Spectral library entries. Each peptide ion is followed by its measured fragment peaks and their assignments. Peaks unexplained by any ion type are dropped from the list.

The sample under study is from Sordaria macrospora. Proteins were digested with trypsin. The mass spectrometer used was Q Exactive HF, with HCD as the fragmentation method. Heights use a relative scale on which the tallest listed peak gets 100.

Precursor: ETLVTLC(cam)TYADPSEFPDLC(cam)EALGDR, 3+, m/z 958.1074
213.087 / 24 b2-H2O
215.141 / 4 int(TL)
231.097 / 3 b2
265.119 / 3 int(TY)
296.123 / 13 int(PSE-H2O)
314.135 / 13 int(PSE)
326.171 / 20 b3-H2O
344.182 / 6 b3
347.167 / 12 y3
350.137 / 3 int(YAD)
375.170 / 3 int(TLC(cam))
425.240 / 4 b4-H2O
460.250 / 5 y4
461.201 / 3 int(PSEF)
486.200 / 3 int(PDLC(cam))
526.288 / 12 b5-H2O
531.289 / 20 y5
639.371 / 6 b6-H2O
660.329 / 14 y6
820.365 / 23 y7
933.446 / 24 y8
1048.473 / 13 y9
1145.526 / 100 y10
1292.595 / 19 y11
1605.711 / 14 y14
Match confidence: secure